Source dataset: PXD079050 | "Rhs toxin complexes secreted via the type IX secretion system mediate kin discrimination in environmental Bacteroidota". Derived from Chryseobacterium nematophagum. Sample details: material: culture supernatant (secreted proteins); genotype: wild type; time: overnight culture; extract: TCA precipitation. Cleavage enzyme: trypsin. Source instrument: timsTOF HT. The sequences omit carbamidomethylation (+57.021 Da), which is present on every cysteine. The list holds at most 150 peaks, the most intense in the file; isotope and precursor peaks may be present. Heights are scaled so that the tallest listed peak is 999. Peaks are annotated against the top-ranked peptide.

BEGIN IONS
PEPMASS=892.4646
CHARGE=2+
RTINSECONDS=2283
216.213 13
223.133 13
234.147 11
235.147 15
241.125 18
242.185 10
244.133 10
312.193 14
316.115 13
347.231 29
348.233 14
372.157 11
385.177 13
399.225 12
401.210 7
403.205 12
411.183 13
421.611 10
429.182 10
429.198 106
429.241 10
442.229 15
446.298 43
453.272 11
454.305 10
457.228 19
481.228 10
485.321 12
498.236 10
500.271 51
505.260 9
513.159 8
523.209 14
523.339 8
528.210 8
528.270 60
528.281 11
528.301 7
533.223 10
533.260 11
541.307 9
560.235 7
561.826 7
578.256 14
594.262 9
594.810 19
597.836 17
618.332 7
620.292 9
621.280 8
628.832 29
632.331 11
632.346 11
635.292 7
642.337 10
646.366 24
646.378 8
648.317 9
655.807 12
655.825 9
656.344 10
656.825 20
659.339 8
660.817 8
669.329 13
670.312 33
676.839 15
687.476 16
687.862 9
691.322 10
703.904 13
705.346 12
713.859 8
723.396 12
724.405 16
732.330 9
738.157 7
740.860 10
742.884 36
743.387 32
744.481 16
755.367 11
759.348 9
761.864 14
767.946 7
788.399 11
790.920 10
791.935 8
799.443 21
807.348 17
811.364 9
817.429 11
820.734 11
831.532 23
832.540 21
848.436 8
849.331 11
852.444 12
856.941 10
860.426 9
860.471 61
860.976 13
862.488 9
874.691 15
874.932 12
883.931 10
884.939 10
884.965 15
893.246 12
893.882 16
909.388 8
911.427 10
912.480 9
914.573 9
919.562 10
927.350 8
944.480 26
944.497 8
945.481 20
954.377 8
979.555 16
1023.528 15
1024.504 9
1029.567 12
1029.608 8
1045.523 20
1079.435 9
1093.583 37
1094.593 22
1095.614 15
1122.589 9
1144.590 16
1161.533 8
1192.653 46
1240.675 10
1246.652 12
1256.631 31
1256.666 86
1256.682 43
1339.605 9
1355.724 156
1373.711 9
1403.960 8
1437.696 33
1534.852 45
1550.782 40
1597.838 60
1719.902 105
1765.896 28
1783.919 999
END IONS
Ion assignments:
234.147,y(2) +SK
347.231,y(3) +I
446.298,y(4) +V
687.476,y(6) +KL
831.532,y(8) +SG
1093.583,y(10) +DM(+15.99)
1256.666,y(11) +Y
628.832,y(11)++
1355.724,y(12) +V
742.884,y(13)++ +E
1597.838,y(14) +I
799.443,y(14)++
856.941,y(15)++ +D
429.198,b(4)
528.270,b(5) +V
691.322,b(6) +Y
1437.696,b(13)
1550.782,b(14) +I
914.573,y(9)-CH4SO
1192.653,y(11)-CH4SO
790.920,y(14)-NH3++
848.436,y(15)-NH3++
411.183,b(4)-H2O
1079.435,b(10)-H2O
660.817,b(12)-H2O++
500.271,a(5)
1783.919,parent
457.228,internal-DIEV
348.233,y(3) M+1
743.387,y(13)++ M+1
832.540,y(8) M+1
1094.593,y(10) M+1
First choice: ADIEVYDM(+15.99)SGKLVISK
Match confidence: secure, 99%
Modified residues: oxidation on M8
Monoisotopic mass: 1782.9074 Da